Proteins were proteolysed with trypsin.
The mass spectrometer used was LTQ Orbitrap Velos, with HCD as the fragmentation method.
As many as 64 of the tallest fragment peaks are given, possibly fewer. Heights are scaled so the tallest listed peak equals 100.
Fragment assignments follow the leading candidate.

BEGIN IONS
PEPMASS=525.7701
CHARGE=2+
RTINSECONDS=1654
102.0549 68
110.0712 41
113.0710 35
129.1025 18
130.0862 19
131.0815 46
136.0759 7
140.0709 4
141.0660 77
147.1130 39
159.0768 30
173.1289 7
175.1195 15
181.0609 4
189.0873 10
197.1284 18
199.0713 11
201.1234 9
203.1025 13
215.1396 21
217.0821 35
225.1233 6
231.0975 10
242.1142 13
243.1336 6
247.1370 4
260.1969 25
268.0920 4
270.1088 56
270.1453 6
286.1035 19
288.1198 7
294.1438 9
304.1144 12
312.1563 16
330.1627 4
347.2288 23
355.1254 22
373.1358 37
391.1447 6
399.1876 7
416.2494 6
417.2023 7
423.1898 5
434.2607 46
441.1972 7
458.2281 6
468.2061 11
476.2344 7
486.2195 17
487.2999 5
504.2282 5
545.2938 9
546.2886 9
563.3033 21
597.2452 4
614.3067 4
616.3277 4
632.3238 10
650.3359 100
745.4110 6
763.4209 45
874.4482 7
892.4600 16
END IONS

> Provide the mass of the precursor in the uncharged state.
1049.526 Da, from (m/z − 1.00728) × 2.

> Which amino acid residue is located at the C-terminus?
K, lysine.

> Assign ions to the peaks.
147.11 (y_1), 260.20 (y_2), 347.23 (y_3), 434.26 (y_4), 563.30 (y_5), 650.34 (y_6), 763.42 (y_7), 892.46 (y_8), 159.08 (b_2), 288.12 (b_3), 129.10 (y_1-18), 130.09 (y_1-17), 416.25 (y_4-18), 545.29 (y_5-18), 632.32 (y_6-18), 745.41 (y_7-18), 874.45 (y_8-18), 141.07 (b_2-18), 270.11 (b_3-18), 131.08 (a_2), 173.13 (LS-28 internal), 189.09 (SE-28 internal), 199.07 (SE-18 internal), 201.12 (LS internal), 203.10 (TE-28 internal), 215.14 (EL-28 internal), 217.08 (SE internal), 225.12 (EL-18 internal), 231.10 (TE internal), 243.13 (EL internal), 286.10 (SES-18 internal), 304.11 (SES internal), 391.14 (SESS internal), 102.05 (Imm-E)

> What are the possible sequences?
GTELSESSIK
Est. probability: 99%

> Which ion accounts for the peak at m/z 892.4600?
That peak, m/z 892.4600, is y_8: the last 8 residues (ELSESSIK), charge 1+.

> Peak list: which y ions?
y1, y2, y3, y4, y5, y6, y7 and y8.